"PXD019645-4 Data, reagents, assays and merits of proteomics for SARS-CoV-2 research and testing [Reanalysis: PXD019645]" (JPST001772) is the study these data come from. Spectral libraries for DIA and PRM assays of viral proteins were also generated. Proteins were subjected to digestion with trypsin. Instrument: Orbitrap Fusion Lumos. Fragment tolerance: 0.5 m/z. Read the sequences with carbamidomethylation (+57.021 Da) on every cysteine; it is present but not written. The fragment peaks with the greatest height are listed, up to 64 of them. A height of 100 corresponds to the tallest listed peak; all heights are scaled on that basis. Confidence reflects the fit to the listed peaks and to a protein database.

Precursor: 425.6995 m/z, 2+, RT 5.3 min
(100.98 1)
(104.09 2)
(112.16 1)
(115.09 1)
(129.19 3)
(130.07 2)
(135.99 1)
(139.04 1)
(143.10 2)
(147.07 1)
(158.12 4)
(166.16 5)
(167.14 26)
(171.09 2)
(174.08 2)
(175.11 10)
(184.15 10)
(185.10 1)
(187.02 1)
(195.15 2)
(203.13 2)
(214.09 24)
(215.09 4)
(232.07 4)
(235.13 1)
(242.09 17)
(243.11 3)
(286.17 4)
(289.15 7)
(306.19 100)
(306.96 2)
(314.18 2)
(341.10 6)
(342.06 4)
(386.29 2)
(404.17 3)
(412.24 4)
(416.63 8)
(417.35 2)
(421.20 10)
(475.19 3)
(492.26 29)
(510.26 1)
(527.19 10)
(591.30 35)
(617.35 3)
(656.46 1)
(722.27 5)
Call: QMVADMR
Confidence in the match: high, 99%
Modifications: none
Elemental formula: C33H59N11O11S2
Monoisotopic mass: 849.3837 Da
Explained intensity: 68%
Precursor neutral mass: 849.384 Da
Order not fixed by the main ion series: none
Assignments: 104.09 = Imm-M, 158.12 = y1-NH3, 175.11 = y1, 232.07 = a2, 242.09 = b2-H2O, 289.15 = y2-NH3, 306.19 = y2, 341.10 = b3-H2O, 404.17 = y3-NH3, 412.24 = b4-H2O, 416.63 = precursor-H2O++, 421.20 = y3, 475.19 = y4-NH3, 492.26 = y4, 527.19 = b5-H2O, 591.30 = y5, 722.27 = y6